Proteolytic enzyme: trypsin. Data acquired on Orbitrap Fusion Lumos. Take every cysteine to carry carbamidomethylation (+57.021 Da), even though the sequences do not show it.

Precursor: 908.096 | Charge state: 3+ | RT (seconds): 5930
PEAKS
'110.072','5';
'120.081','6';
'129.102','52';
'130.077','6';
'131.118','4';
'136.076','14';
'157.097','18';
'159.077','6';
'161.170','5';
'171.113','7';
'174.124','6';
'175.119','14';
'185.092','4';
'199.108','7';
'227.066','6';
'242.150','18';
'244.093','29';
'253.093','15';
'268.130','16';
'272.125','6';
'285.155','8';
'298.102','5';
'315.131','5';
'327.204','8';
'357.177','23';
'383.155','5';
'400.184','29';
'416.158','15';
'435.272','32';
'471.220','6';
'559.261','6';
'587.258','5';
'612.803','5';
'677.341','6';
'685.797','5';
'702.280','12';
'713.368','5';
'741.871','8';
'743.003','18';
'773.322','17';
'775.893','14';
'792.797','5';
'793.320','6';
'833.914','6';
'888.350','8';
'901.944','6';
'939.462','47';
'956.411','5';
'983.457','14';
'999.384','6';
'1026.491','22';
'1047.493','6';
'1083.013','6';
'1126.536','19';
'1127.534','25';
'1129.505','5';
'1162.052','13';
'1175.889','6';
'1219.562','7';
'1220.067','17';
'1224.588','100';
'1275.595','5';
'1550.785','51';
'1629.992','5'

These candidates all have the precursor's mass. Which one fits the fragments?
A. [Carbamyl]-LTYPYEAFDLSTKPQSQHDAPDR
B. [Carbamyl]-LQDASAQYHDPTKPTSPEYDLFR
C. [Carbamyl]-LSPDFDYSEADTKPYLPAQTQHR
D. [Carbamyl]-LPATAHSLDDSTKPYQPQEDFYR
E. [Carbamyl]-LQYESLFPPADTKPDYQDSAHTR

Selected: B, [Carbamyl]-LQDASAQYHDPTKPTSPEYDLFR. Ion matches (b and y): 2 for A, 22 for B, 2 for C, 2 for D and 4 for E.

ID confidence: highly likely
Annotation: 175.119 y1; 435.272 y3; 713.368 y5; 939.462 y7; 1026.491 y8; 1127.534 y9; 1224.588 y10; 612.803 y10^2; 1550.785 y13; 775.893 y13^2; 901.944 y15^2; 983.457 y16^2; 1047.493 y17^2; 1083.013 y18^2; 1126.536 y19^2; 1162.052 y20^2; 1219.562 y21^2; 157.097 b1; 285.155 b2; 400.184 b3; 471.220 b4; 685.797 b12^2; 268.130 b2-17; 383.155 b3-17; 129.102 a1; 159.077 int. AS; 171.113 int. PT-28; 185.092 int. SP; 199.108 int. PT; 244.093 int. QD; 253.093 int. HD; 315.131 int. QDA; 327.204 int. PTK; 416.158 int. YHD; 110.072 imm(H); 120.081 imm(F); 136.076 imm(Y); 1220.067 y21^2+i